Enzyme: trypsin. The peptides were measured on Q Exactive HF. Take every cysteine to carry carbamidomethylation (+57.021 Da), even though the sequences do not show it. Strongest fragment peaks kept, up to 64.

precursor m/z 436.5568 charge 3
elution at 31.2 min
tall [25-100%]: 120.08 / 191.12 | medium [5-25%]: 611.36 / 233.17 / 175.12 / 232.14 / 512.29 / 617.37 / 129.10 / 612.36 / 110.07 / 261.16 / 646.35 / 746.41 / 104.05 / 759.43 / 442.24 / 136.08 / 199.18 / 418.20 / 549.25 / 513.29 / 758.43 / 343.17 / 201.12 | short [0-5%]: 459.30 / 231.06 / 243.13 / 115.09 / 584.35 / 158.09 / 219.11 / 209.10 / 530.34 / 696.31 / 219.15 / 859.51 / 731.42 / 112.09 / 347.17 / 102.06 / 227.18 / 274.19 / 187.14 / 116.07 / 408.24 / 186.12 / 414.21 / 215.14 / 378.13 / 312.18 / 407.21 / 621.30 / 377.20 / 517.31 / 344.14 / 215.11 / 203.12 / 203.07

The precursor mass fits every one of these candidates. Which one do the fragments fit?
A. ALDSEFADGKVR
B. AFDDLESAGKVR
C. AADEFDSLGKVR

B, namely AFDDLESAGKVR.

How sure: 98%
Peak identities: {"y(1)": 175.12, "y(2)": 274.19, "y(4)": 459.30, "y(5)": 530.34, "y(6)": 617.37, "y(7)": 746.41, "b(2)": 219.11, "y(1)-NH3": 158.09, "a(2)": 191.12, "internal-GK": 186.12, "internal-DD-CO": 203.07, "internal-LE-CO": 215.14, "internal-DD": 231.06, "internal-LE": 243.13, "internal-DDL": 344.14, "internal-FDD": 378.13, "E immonium": 102.06, "R-NH3 immonium": 112.09, "F immonium": 120.08}
Looks chimeric with: AADRVVFMADGR (3+), giving y(2) 232.14, y(3) 347.17, b(4) 414.21, y(4) 418.20, y(5) 549.25, y(6) 696.31